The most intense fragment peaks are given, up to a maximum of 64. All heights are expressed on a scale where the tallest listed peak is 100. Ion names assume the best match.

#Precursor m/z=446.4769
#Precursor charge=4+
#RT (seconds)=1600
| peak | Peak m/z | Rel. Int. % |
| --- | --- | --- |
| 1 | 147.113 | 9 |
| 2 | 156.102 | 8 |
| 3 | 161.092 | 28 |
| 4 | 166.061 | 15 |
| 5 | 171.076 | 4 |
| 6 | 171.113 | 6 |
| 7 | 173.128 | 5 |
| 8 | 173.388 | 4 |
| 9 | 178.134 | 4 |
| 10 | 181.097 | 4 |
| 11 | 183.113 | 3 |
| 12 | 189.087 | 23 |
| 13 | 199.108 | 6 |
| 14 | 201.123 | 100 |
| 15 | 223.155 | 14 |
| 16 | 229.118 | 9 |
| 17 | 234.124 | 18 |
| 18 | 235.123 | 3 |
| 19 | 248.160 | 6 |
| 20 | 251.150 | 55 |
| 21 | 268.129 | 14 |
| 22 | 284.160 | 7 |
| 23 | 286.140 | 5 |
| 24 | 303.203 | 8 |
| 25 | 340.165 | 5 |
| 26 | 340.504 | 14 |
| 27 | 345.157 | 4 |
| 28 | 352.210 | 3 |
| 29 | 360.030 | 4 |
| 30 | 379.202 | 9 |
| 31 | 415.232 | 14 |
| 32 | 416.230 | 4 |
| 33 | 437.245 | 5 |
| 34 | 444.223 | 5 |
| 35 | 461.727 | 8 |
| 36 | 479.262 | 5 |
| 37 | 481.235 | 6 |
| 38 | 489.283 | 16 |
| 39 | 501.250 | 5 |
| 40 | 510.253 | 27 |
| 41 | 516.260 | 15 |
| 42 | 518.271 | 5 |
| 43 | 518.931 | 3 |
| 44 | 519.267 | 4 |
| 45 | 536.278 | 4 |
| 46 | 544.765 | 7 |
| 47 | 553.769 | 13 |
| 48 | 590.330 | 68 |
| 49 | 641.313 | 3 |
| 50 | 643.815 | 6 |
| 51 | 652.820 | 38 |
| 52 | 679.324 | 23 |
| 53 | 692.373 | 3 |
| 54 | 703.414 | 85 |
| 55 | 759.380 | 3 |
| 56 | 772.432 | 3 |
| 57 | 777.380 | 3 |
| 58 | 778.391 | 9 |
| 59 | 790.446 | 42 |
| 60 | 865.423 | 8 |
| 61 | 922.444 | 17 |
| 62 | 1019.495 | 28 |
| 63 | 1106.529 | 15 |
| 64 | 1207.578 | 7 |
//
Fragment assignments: 201.123 a_2; 251.150 int. LH; 652.820 y_12++; 1019.495 y_9; 161.092 int. TS-CO; 510.253 y_9++; 679.324 y_5; 189.087 int. TS; 922.444 y_8; 1106.529 y_10; 516.260 y_4; 340.504 y_9+++; 223.155 int. LH-CO; 268.129 int. PTS-H2O; 553.769 y_10++; 379.202 y_3; 778.391 y_6; 229.118 b_2; 147.113 y_1; 865.423 y_7; 461.727 y_8++; 1207.578 y_11; 544.765 y_10-H2O++; 199.108 int. PT; 248.160 y_2; 481.235 y_13+++; 171.113 int. PT-CO; 643.815 y_12-H2O++; 501.250 y_9-H2O++; 340.165 y_5++; 479.262 b_4; 286.140 int. PTS; 519.267 y_14+++ isotope; 181.097 y_3-H2O++; 171.076 int. TS-H2O; 518.931 y_14+++
Hits: {"DILHPTSPGSVYHMTK": 0.99}
Calculated monoisotopic mass: 1781.8771 Da | Mass error: +0.8 ppm | Backbone bonds with an ion: 14 of 15 | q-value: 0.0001 | Protein's organism: Ferrimicrobium acidiphilum | Measured neutral mass: 1781.878 Da

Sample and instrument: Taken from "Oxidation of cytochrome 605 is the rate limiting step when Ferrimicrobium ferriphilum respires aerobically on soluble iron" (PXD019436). This one is from Ferrimicrobium acidiphilum DSM 19497. Sample conditions: run type: fraction series; strain: DSM 19497; material: cells; fraction: basic reverse phase fraction 09. Protein cleavage by trypsin. Instrument = Orbitrap Fusion; fragmentation = HCD.